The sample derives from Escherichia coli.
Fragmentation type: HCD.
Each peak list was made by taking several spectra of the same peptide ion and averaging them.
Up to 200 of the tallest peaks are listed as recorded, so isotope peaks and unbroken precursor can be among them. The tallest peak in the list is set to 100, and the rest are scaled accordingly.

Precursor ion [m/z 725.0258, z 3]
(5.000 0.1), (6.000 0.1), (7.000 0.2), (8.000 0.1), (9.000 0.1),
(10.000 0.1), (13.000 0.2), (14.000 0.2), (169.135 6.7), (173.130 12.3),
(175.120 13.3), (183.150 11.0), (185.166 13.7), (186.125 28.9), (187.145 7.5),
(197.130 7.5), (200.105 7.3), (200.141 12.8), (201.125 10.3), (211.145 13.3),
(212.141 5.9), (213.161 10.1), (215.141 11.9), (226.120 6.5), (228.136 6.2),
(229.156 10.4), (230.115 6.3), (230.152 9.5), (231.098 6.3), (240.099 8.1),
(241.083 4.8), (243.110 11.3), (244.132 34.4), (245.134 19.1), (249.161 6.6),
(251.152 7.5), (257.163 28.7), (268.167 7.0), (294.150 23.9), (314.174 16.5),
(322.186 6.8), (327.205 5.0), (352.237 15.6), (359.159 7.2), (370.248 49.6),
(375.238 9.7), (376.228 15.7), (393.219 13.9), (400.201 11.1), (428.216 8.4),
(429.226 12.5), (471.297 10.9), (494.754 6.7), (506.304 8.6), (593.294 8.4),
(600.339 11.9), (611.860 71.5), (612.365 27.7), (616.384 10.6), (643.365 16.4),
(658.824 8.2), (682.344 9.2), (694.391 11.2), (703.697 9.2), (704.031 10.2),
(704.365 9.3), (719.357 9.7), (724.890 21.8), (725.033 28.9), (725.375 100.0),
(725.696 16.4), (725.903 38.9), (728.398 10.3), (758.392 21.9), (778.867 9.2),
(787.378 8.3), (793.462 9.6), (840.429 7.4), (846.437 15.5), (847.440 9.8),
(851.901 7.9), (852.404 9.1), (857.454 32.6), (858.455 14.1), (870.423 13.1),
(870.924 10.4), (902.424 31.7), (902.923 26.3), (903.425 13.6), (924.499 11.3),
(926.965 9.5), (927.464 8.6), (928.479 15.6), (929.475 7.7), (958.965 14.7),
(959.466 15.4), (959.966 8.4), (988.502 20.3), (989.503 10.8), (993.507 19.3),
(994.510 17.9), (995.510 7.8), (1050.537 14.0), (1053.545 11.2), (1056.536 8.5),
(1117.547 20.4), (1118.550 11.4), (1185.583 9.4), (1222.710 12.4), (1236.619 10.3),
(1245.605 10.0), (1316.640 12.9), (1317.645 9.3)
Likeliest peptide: AGKITEQEAQEMVDHLVM[Oxidation]K
Chance of being right: 0.99
Modified residues: oxidation on M18; Monoisotopic mass: 2172.0555 Da; Bond coverage: 15 of 18; Source protein: Formate acetyltransferase 1 (pflB, P09373); Order not shown by the fragments: A1-G2, M12-V13, M18-K19
Ion assignments: 185.17 [internal LV-CO]; 186.13 [internal GK]; 187.15 [internal IT-CO]; 197.13 [internal IT-H2O]; 200.11 [internal AQ]; 213.16 [internal LV]; 215.14 [internal IT]; 230.15 [y2-CH4SO+]; 231.10 [internal TE]; 251.15 [internal HL]; 257.16 [b3+]; 294.15 [y2+]; 322.19 [y5++]; 352.24 [b4-H2O+]; 359.16 [internal TEQ]; 370.25 [b4+]; 393.22 [y3+]; 429.23 [b8++]; 471.30 [b5+]; 494.75 [y8++]; 506.30 [y4+]; 593.29 [b11++]; 600.34 [b6+]; 643.37 [y5+]; 682.34 [y17+++]; 694.39 [y6-CH4SO+]; 703.70 [precursor-CH4SO+++]; 704.03 [precursor-CH4SO+++ isotope]; 704.37 [precursor-CH4SO+++ 2nd isotope]; 719.36 [precursor-NH3+++]; 725.03 [precursor+++]; 728.40 [b7+]; 758.39 [y6+]; 778.87 [y13-NH3++]; 787.38 [y13++]; 793.46 [y7-CH4SO+]; 851.90 [y14++]; 852.40 [y14++ isotope]; 870.42 [y15-CH4SO++]; 870.92 [y15-CH4SO++ isotope]; 902.42 [y15++]; 902.92 [y15++ isotope]; 903.43 [y15++ 2nd isotope]; 924.50 [y8-CH4SO+]; 926.97 [y16-CH4SO++]; 927.46 [y16-CH4SO++ isotope]; 928.48 [b9+]; 929.48 [b9+ isotope]; 958.97 [y16++]; 959.47 [y16++ isotope]; 959.97 [y16++ 2nd isotope]; 988.50 [y8+]; 989.50 [y8+ isotope]; 1053.55 [y9-CH4SO+]; 1056.54 [b10+]; 1117.55 [y9+]; 1118.55 [y9+ isotope]; 1185.58 [b11+]; 1245.61 [y10+]